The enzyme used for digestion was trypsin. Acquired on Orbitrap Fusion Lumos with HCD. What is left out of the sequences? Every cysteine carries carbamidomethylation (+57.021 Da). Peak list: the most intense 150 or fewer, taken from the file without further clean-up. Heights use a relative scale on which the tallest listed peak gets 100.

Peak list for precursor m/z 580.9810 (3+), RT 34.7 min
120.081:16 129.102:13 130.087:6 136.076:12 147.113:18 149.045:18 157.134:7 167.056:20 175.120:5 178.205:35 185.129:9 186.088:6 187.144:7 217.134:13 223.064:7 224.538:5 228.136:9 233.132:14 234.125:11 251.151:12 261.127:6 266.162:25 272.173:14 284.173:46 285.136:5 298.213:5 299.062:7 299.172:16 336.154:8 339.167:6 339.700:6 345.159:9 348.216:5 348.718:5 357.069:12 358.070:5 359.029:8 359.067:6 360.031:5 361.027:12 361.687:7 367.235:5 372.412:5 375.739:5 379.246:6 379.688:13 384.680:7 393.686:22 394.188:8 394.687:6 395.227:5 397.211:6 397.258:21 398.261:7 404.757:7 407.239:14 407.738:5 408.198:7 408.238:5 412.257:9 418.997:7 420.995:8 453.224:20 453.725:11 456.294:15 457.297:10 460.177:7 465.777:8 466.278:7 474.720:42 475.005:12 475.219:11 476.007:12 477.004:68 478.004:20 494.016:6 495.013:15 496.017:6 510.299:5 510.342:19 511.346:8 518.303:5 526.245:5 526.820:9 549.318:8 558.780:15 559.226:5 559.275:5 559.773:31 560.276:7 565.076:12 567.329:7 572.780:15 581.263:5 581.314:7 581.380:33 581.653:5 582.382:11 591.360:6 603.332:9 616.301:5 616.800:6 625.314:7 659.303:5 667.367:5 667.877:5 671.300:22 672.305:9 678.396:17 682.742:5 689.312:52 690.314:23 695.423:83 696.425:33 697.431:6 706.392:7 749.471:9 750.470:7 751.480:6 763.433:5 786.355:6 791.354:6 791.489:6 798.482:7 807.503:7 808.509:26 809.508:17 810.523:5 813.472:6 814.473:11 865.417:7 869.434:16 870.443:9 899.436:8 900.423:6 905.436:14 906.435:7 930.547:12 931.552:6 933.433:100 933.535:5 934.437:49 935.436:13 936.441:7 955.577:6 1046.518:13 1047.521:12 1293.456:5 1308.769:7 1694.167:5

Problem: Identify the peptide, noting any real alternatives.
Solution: {"M[+15.9949]LFHGSPFINAIIHK": "99%"}

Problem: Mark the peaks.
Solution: 120.081 is immonium F, 129.102 is y1-H2O+, 130.087 is y1-NH3+, 147.113 is y1+, 157.134 is internal AI-CO, 185.129 is internal AI, 186.088 is internal NA, 228.136 is internal IN, 233.132 is a2+, 251.151 is internal IH, 261.127 is b2+, 266.162 is y2-H2O+, 284.173 is y2+, 285.136 is internal FH, 298.213 is internal AII, 299.172 is internal INA, 336.154 is b6-H2O++, 339.700 is y6-NH3++, 345.159 is b6++, 348.216 is y6++, 379.246 is y3-H2O+, 384.680 is b7-H2O++, 393.686 is b7++, 394.188 is b7++ 13C, 394.687 is b7++ 13C2, 397.258 is y3+, 398.261 is y3+ 13C, 404.757 is y7++, 408.198 is b3+, 412.257 is internal INAI, 510.342 is y4+, 511.346 is y4+ 13C, 518.303 is y9-NH3++, 526.820 is y9++, 616.301 is b11++, 616.800 is b11++ 13C, 625.314 is b6-CH4SO+, 671.300 is b6-H2O+, 672.305 is b6-H2O+ 13C, 678.396 is y6-NH3+, 689.312 is b6+, 690.314 is b6+ 13C, 695.423 is y6+, 696.425 is y6+ 13C, 697.431 is y6+ 13C2, 808.509 is y7+, 809.508 is y7+ 13C, 869.434 is b8-CH4SO+, 870.443 is b8-CH4SO+ 13C, 905.436 is a8+, 906.435 is a8+ 13C, 933.433 is b8+, 934.437 is b8+ 13C, 935.436 is b8+ 13C2, 936.441 is b8+ 13C3, 955.577 is y8+, 1046.518 is b9+, 1047.521 is b9+ 13C

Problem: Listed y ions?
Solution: y1, y2, y3, y4, y6, y7, y8 and y9.

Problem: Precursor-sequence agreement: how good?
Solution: The calculated m/z is 580.9800, so the error is +1.7 ppm.

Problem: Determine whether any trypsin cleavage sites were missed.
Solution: Zero.